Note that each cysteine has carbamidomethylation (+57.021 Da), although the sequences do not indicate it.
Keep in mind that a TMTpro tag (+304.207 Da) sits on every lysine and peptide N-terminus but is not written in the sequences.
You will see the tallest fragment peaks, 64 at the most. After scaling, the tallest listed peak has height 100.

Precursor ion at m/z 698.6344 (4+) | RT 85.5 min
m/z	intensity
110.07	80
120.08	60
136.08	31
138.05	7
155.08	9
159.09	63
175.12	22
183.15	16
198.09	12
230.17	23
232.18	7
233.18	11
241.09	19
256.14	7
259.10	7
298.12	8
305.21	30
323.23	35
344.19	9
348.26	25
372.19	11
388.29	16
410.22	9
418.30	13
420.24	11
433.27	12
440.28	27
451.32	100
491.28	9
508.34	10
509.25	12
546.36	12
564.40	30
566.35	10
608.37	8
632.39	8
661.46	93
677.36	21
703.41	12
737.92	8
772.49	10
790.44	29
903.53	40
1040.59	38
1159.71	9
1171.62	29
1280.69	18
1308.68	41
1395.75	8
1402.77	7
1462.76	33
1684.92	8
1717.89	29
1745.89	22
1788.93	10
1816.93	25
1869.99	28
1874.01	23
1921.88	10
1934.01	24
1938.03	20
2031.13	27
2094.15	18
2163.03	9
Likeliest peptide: DAWLLHMHPGPWAWQPLK (very strong, 99%)
Chemical formula: C122[13C]14H197N29[15N]4O28S | Calculated mass: 2790.5078 Da | Precursor mass error: +0.3 ppm | Explained intensity: 55% | Bonds covered: 14 of 17 | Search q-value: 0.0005 | Protein: F-box protein 42 (Fbxo42, D4AE47) | Residues: 309-326 | Protein's organism: Rattus norvegicus | Neutral mass: 2790.508 Da | Order not fixed by the main ion series: P9-G10, P11-W12, W14-Q15
Fragment matches:
110.07  imm. H
155.08  int. PG
159.09  imm. W
305.21  intact tag
420.24  b1
451.32  y1
491.28  b2
509.25  int. PGPWA
564.40  y2
661.46  y3
677.36  b3
772.49  y4-NH3
790.44  b4
903.53  b5
1040.59  b6
1171.62  b7
1280.69  a8
1308.68  b8
1462.76  b10
1717.89  a12
1745.89  b12
1788.93  a13
1816.93  b13

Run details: organism=Rattus norvegicus. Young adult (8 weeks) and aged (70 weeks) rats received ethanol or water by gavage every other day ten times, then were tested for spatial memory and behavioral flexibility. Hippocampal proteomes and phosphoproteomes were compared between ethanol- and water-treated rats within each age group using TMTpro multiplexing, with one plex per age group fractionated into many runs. Experimental condition: material: hippocampus; time: aged (70 weeks old at start); tmt mix: ethanol gavage and water gavage rats; fraction: 21. enzyme=trypsin. Data were collected on Q Exactive HF.